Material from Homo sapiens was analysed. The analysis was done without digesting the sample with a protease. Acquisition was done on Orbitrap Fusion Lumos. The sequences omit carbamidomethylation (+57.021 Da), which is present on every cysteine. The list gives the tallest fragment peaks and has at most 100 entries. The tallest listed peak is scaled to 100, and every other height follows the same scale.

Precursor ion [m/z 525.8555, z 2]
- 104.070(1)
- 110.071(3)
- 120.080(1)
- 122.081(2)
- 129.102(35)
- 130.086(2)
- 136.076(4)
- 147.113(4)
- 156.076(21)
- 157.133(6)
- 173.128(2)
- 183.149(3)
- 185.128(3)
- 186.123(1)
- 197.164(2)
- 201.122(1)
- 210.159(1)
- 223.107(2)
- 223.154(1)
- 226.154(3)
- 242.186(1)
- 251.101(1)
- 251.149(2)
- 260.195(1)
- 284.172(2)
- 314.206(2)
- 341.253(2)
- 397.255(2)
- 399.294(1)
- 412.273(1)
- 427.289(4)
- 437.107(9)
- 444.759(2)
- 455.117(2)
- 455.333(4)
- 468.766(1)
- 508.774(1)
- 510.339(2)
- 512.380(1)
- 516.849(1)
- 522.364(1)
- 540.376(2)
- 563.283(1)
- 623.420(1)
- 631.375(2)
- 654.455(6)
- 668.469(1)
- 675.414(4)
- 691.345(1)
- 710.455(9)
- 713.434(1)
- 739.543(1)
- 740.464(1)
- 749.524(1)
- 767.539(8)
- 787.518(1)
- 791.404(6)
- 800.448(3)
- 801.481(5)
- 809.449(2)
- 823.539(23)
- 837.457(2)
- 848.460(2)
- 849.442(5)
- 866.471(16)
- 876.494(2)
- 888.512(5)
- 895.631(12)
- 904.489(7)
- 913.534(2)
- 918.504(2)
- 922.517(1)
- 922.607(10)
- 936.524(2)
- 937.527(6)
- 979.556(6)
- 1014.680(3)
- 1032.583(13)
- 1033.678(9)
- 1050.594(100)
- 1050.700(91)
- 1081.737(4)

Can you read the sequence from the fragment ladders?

For the precursor at m/z 525.8555 in charge state 2+, the neutral mass is 1049.696 Da.

Series: y; read from: C-terminus; start: water plus a proton (19.018):
y1 156.076: +137.058 = H
y2 284.172: +128.096 = K
y3 397.255: +113.083 = L/I
y4 510.339: +113.084 = L/I
y5 623.420: +113.081 = L/I
y6 710.455: +87.035 = S
y7 823.539: +113.084 = L/I
y8 922.607: +99.068 = V
Step from the last y ion to MH+: 128.10 = K

b series from the N-terminal end, starting value H+ (1.007):
b ion 341.253: +340.246 = a gap (residues unknown)
b ion 654.455: +313.202 = a gap (residues unknown)
b ion 767.539: +113.084 = L/I
b ion 895.631: +128.092 = K
How far from the last b ion to MH+ minus water? 137.06 = H

The assignment is KVLSILLKH, and calculation gives its mass as 1049.696 Da. Telling L from I takes more than these masses.

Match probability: 0.99
Interpreted peaks: precursor = 1050.700; y(7) = 823.539; y(1) = 156.076; b(8) = 895.631; y(8) = 922.607; y(6) = 710.455; b(7) = 767.539; b(6) = 654.455; internal LSIL = 427.289; imm(H) = 110.071; y(2) = 284.172; y(4) = 510.339; y(3) = 397.255; internal LSI = 314.206; b(3) = 341.253; y(5) = 623.420; precursor-18^2 = 516.849; a(7) = 739.543; b(2)-18 = 210.159; y(7)^2 = 412.273; b(7)-18 = 749.524